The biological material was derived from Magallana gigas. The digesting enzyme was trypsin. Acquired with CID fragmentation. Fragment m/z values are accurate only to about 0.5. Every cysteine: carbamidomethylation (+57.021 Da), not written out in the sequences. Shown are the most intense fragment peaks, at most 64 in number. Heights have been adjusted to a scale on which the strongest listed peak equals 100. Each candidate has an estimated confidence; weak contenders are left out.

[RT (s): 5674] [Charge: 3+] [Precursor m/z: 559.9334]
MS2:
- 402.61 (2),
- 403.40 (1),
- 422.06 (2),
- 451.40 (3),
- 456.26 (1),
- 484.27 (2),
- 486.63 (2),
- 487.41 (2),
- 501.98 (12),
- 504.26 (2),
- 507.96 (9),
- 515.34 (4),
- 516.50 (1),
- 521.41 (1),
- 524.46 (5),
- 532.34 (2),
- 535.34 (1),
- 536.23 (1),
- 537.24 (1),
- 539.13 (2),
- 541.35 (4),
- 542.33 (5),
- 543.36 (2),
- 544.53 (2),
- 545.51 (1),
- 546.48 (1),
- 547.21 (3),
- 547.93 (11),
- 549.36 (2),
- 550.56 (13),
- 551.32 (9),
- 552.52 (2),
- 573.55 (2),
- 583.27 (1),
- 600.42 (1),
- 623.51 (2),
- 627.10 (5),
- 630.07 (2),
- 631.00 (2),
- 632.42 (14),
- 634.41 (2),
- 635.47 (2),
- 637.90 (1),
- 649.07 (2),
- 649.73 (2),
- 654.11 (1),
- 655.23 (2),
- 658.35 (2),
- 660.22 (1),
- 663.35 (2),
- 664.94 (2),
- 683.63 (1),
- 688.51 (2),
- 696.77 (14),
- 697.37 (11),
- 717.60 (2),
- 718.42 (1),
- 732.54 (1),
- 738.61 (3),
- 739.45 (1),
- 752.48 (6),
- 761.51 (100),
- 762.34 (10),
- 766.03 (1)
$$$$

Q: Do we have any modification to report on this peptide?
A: None to report.

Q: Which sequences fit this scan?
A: GVEEYAQVFADHANK - secure, 99%

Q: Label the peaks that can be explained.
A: 761.51 (y13^2), 632.42 (y11^2), 696.77 (y12^2), 547.93 (b10^2), 507.96 (y13^3), 515.34 (y9^2)